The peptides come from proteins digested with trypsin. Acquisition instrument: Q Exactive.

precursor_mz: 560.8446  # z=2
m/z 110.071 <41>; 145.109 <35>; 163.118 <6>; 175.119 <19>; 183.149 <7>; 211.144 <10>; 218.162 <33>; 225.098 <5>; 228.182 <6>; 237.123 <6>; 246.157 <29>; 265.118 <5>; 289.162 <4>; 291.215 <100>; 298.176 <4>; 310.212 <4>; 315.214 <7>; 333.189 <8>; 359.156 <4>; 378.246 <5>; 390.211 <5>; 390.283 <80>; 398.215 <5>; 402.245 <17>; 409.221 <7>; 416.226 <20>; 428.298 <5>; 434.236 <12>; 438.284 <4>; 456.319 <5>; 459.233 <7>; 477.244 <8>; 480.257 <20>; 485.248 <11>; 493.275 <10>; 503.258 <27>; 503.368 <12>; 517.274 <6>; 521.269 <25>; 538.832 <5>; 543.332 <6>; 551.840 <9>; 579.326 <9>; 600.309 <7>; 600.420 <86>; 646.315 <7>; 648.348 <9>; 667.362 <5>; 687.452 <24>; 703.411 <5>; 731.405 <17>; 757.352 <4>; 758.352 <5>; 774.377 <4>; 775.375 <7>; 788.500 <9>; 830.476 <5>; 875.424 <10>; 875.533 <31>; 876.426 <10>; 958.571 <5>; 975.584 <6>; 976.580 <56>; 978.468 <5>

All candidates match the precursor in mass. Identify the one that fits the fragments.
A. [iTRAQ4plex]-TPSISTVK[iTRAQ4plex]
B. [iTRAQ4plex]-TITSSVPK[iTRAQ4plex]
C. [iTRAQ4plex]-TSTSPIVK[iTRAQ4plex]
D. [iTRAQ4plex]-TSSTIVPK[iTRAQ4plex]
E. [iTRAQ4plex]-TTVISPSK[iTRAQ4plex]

C, i.e. [iTRAQ4plex]-TSTSPIVK[iTRAQ4plex]. Number of matched b and y ions: 7 for A, 4 for B, 13 for C, 8 for D and 5 for E.

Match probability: 0.99
Peaks accounted for: 145.109 intact tag | 183.149 int. PI-CO | 211.144 int. PI | 218.162 a1 | 246.157 b1 | 291.215 y1 | 298.176 int. SPI | 310.212 int. PIV | 333.189 b2 | 390.283 y2 | 416.226 b3-H2O | 434.236 b3 | 493.275 a4 | 503.258 b4-H2O | 503.368 y3 | 521.269 b4 | 551.840 p-H2O^2+ | 600.309 b5-H2O | 600.420 y4 | 687.452 y5 | 703.411 a6 | 731.405 b6 | 788.500 y6 | 830.476 b7 | 875.533 y7